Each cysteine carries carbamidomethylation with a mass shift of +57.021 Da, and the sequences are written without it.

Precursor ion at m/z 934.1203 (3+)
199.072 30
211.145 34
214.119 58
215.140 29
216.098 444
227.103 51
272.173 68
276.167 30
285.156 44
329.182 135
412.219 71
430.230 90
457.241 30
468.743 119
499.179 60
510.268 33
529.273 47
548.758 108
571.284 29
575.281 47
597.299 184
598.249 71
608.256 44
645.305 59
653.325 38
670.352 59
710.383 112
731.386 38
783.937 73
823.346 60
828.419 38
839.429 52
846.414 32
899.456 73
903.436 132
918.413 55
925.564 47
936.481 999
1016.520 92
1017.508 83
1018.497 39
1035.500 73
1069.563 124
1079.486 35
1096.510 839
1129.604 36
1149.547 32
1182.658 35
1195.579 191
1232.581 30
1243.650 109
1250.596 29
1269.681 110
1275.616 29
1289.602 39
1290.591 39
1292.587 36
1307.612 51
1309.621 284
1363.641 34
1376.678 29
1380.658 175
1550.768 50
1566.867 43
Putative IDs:
#1 SQLTYDDIVNTGLANVCPEISSFTR | high
Elemental formula: C120H190N32O43S | Theoretical neutral mass: 2799.3385 Da | Intensity explained: 73% | Backbone bonds with an ion: 18 of 24 | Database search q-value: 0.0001 | From protein: Photosystem II extrinsic protein O (psbO, P10549) | Location: 32-56 | Species: Synechocystis sp.
Ion assignments:
| m/z | ion |
|---|---|
| 276.167 | y2+ |
| 510.268 | y4+ |
| 597.299 | y5+ |
| 710.383 | y6+ |
| 839.429 | y7+ |
| 936.481 | y8+ |
| 468.743 | y8++ |
| 1096.510 | y9+ |
| 548.758 | y9++ |
| 1195.579 | y10+ |
| 1309.621 | y11+ |
| 1380.658 | y12+ |
| 1550.768 | y14+ |
| 216.098 | b2+ |
| 329.182 | b3+ |
| 430.230 | b4+ |
| 823.346 | b7+ |
| 1035.500 | b9+ |
| 1149.547 | b10+ |
| 1250.596 | b11+ |
| 1307.612 | b12+ |
| 1079.486 | y9-NH3+ |
| 1292.587 | y11-NH3+ |
| 1363.641 | y12-NH3+ |
| 199.072 | b2-NH3+ |
| 412.219 | b4-H2O+ |
| 575.281 | b5-H2O+ |
| 918.413 | b8-H2O+ |
| 1232.581 | b11-H2O+ |
| 1289.602 | b12-H2O+ |
| 1290.591 | b12-NH3+ |
| 214.119 | int VN |
| 215.140 | int LT |
| 227.103 | int PE |
| 285.156 | int ANV |

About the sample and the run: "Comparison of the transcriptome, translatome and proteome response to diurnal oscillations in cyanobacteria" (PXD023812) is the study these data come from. Sample source (organism): Synechocystis sp. PCC 6803 substr. GT-I. Conditions of this sample: strain: PCC 6803 substrain GT-I; material: cells; medium: BG-11; setting: turbidostat photobioreactor, artificial day-night light regime, 7% CO2. Digestion enzyme: trypsin. Instrument: Q Exactive HF; fragmentation: HCD.